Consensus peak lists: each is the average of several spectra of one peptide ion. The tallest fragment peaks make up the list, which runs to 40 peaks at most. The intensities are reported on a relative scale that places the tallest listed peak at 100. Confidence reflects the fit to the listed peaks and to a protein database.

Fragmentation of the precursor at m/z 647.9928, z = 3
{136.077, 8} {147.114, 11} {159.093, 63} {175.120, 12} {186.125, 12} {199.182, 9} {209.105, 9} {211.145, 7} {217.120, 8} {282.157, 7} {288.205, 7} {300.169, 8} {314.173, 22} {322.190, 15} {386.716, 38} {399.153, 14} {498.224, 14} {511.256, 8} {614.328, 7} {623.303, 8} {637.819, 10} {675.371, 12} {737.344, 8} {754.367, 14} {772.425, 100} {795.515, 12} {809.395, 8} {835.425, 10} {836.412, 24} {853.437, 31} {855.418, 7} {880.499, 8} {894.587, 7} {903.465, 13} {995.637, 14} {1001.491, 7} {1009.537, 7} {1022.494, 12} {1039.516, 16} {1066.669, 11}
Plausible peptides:
- QFVHQGGVWMPGDEVKK	90%
Calculated mass: 1940.9567 Da
Bond coverage: 6 of 16
Annotated peaks:
| m/z | ion |
|---|---|
| 147.11 | y1 |
| 159.09 | W immonium |
| 386.72 | y7^2 |
| 399.15 | internal PGDE |
| 498.22 | internal PGDEV |
| 511.26 | b9-H2O^2 |
| 675.37 | y6 |
| 737.34 | b7-NH3 |
| 754.37 | b7 |
| 772.43 | y7 |
| 835.43 | b8-H2O |
| 836.41 | b8-NH3 |
| 853.44 | b8 |
| 903.47 | y8 |
| 1022.49 | b9-NH3 |
| 1039.52 | b9 |

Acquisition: organism=Escherichia coli. Method used for fragmentation: HCD.